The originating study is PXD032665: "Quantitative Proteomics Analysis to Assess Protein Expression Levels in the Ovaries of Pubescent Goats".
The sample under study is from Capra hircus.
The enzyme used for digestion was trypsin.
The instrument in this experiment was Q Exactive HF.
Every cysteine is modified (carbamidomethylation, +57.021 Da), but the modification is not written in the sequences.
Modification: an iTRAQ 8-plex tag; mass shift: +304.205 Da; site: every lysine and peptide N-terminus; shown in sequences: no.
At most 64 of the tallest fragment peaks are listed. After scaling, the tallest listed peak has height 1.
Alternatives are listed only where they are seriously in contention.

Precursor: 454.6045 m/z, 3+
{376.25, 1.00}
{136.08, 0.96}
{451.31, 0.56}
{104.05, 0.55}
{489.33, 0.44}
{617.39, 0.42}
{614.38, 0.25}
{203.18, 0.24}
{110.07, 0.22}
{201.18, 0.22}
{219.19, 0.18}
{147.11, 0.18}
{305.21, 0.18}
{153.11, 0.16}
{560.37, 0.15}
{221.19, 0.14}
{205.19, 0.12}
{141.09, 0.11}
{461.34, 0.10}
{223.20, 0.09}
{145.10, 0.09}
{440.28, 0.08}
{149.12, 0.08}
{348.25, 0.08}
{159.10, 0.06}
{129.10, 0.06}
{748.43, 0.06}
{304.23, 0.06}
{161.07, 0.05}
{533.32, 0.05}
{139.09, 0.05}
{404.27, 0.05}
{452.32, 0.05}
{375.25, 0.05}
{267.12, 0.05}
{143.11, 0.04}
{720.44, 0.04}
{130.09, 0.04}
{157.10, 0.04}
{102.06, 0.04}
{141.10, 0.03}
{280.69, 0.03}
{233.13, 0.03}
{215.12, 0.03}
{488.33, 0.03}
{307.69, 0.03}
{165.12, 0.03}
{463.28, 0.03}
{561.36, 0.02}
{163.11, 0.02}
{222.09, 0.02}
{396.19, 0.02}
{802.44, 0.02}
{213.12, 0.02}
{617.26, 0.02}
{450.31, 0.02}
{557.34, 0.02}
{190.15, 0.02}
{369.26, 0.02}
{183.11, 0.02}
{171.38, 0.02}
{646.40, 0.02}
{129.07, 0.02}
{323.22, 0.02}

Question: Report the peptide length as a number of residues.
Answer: Its length is 7 residues.

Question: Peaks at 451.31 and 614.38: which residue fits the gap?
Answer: The gap is 163.07, which matches tyrosine (Y), residue mass 163.06.

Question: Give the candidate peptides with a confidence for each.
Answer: AIAGMYK
How sure: almost certain, 98%

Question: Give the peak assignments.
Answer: Imm-M 104.05 | int AG 129.07 | Imm-Y 136.08 | tag ion 305.21 | y_2 2+ 307.69 | a_1 348.25 | b_1 376.25 | y_1 451.31 | a_2 461.34 | b_2 489.33 | b_3 560.37 | y_2 614.38 | b_4 617.39 | a_5 720.44 | b_5 748.43 | y_4 802.44

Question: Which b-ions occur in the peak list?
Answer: b1, b2, b3, b4 and b5.

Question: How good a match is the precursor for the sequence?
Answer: A theoretical m/z of 454.6072 puts the error at -6.0 ppm.